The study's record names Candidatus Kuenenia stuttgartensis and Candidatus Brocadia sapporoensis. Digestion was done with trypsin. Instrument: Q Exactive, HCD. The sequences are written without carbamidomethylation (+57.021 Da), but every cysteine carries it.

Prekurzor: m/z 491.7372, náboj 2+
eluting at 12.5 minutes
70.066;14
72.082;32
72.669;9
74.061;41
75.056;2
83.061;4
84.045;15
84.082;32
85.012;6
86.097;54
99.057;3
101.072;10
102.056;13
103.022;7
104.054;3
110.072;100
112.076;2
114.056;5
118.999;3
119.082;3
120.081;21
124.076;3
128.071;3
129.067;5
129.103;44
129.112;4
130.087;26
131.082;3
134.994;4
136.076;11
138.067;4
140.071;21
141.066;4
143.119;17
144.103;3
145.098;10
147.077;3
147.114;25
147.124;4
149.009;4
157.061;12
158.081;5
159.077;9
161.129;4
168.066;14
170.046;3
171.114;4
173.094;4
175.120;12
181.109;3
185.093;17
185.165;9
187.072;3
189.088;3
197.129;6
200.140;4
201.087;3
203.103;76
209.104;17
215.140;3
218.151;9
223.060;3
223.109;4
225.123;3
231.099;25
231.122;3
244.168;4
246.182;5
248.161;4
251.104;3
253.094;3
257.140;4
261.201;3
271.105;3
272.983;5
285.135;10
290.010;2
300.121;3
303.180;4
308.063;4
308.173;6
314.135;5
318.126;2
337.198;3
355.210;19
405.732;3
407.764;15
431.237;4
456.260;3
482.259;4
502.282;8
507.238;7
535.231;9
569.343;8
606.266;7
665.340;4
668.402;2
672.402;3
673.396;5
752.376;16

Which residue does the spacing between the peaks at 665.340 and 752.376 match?
Difference 87.036, in line with serine (S) (residue mass 87.032).

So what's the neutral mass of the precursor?
981.460 Da [(m/z − 1.00728) × 2].

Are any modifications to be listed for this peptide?
The answer is no.

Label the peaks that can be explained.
[(147.114, "y1"), (218.151, "y2"), (355.210, "y3"), (502.282, "y4"), (665.340, "y5"), (752.376, "y6"), (231.099, "b2"), (129.103, "y1-H2O"), (130.087, "y1-NH3"), (200.140, "y2-H2O"), (337.198, "y3-H2O"), (300.121, "b3-H2O"), (74.061, "a1"), (203.103, "a2"), (535.231, "internal SYFH"), (84.045, "imm E-H2O"), (84.082, "imm K-NH3"), (102.056, "imm E"), (110.072, "imm H"), (120.081, "imm F"), (136.076, "imm Y")]

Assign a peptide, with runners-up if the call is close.
TESYFHAK
Estimated confidence: 0.99

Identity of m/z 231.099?
The peak at m/z 231.099 is the ion b2, which here means the first 2 residues (TE), charge 1+.

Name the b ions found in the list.
b2.